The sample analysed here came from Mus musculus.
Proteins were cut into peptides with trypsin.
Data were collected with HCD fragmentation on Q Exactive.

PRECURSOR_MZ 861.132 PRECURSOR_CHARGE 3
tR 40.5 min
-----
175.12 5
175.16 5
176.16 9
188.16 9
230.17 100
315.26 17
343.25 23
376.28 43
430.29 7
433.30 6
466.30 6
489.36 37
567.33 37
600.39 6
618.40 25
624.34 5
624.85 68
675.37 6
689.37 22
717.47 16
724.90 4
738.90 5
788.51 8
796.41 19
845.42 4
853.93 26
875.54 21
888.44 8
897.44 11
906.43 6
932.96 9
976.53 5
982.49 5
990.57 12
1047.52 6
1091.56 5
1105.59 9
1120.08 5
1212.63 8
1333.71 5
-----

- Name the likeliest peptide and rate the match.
  (+229.16)-ISSGK(+229.16)SDDEVDDSAVELK(+229.16) (near certain)

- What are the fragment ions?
  230.17 (tag ion), 315.26 (a1), 343.25 (b1), 376.28 (y1), 430.29 (b2), 466.30 (b5++), 489.36 (y2), 567.33 (b7++), 600.39 (y3-H2O), 618.40 (y3), 624.85 (b8++), 689.37 (b9++), 717.47 (y4), 738.90 (b10++), 788.51 (y5), 796.41 (b11++), 845.42 (b12-NH3++), 853.93 (b12++), 875.54 (y6), 888.44 (b13-H2O++), 897.44 (b13++), 932.96 (b14++), 982.49 (b15++), 990.57 (y7), 1105.59 (y8), 1120.08 (y17++), 1333.71 (y10)

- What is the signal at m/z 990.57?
  m/z 990.57 corresponds to y7, i.e. the last 7 residues (DSAVELK), charge 1+.

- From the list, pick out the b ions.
  b1, b2, b5, b7, b8, b9, b10, b11, b12, b13, b14 and b15.

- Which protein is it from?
  Collagen alpha-3(VI) chain (Col6a3, E9PWQ3), residues 1340 to 1357.